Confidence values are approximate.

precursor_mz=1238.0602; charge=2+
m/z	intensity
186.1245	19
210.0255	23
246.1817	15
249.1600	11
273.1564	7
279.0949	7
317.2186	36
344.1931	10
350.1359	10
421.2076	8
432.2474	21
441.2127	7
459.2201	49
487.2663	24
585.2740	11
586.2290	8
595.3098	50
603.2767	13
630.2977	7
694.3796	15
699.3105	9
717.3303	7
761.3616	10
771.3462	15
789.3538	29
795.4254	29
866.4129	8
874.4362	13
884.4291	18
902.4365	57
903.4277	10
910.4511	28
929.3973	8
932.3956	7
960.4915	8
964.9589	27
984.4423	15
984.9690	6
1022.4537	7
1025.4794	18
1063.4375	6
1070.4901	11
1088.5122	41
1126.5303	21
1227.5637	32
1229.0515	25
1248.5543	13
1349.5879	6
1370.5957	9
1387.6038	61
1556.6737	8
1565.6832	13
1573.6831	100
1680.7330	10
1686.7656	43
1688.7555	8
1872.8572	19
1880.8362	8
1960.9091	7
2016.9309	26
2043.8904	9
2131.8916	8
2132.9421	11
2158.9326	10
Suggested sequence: GKSADGSWLWC[+57.0215]TTDDTVYDAVK (99%)
Modified residues: carbamidomethylation on C11; Mass error: -0.1 ppm
Annotation:
ion	m/z
y13	1573.6831
y12	1387.6038
b9	902.4365
y5	595.3098
b5	459.2201
y14	1686.7656
b10	1088.5122
y3	317.2186
y11	1227.5637
b8	789.3538
y7	795.4254
y8	910.4511
y17	2016.9309
parent-H2O 2+	1229.0515
y4	432.2474
y10	1126.5303
y15	1872.8572
b2	186.1245
b9-H2O	884.4291
y9	1025.4794
b8-H2O	771.3462
y6	694.3796
y2	246.1817
a9	874.4362
b11	1248.5543
b7	603.2767
b14	1565.6832
b7-H2O	585.2740
b10-H2O	1070.4901
b19	2158.9326
internal-YDA	350.1359
b4	344.1931
b9 M+1	903.4277
a8	761.3616
b18	2043.8904
y12-NH3	1370.5957
y13-NH3	1556.6737
b17	1880.8362
b17-NH3 2+	932.3956
b5-H2O	441.2127
internal-YD	279.0949
b18 2+	1022.4537
b3	273.1564
b12	1349.5879

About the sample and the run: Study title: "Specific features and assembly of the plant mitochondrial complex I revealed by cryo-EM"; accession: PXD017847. The sample derives from Brassica oleracea var. botrytis. Run on Q Exactive.